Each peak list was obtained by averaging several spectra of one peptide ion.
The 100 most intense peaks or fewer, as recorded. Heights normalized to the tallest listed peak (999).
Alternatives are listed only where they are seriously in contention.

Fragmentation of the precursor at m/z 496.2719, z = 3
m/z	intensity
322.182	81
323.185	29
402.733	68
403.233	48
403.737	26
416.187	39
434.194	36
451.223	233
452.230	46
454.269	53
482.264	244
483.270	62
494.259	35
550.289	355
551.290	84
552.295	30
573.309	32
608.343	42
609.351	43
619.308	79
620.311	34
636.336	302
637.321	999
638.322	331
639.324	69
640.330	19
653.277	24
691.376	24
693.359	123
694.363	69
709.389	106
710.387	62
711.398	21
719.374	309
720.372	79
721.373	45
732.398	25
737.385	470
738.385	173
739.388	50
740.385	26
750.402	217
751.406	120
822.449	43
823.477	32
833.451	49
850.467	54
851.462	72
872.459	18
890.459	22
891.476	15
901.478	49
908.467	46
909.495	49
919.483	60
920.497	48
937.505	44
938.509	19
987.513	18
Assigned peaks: y2 = 322.182, y3 = 451.223, y4 = 550.289, y5 = 637.321, y6 = 750.402, y8 = 908.467, b4 = 482.264, b6 = 636.336, b7 = 737.385, b8 = 850.467, b9 = 937.505, y3-17 = 434.194, y6-18 = 732.398, y8-18 = 890.459, y9-18 = 987.513, y9-18^2+ = 494.259, b6-17 = 619.308, b7-18 = 719.374, b9-18 = 919.483, a4 = 454.269, a6 = 608.343, a7 = 709.389, a9 = 909.495, y2 isotope = 323.185, y3 isotope = 452.230, b4 isotope = 483.270, y4 isotope = 551.290, y4 2nd isotope = 552.295, b6-17 isotope = 620.311, y5 isotope = 638.322, y5 2nd isotope = 639.324, y5 3rd isotope = 640.330, a7 isotope = 710.387, a7 2nd isotope = 711.398, b7-18 isotope = 720.372, b7-18 2nd isotope = 721.373, b7 isotope = 738.385, b7 2nd isotope = 739.388, b7 3rd isotope = 740.385, y6 isotope = 751.406, y8-18 isotope = 891.476, b9-18 isotope = 920.497, b9 isotope = 938.509
What it could be:
  VRPEPGTLSVEFR - very strong
Mods: none; Formula: C66H107N19O20; Monoisotopic mass: 1485.7940 Da; Backbone bonds with an ion: 8 of 12

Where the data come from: Sample: Zea mays. These are CID spectra.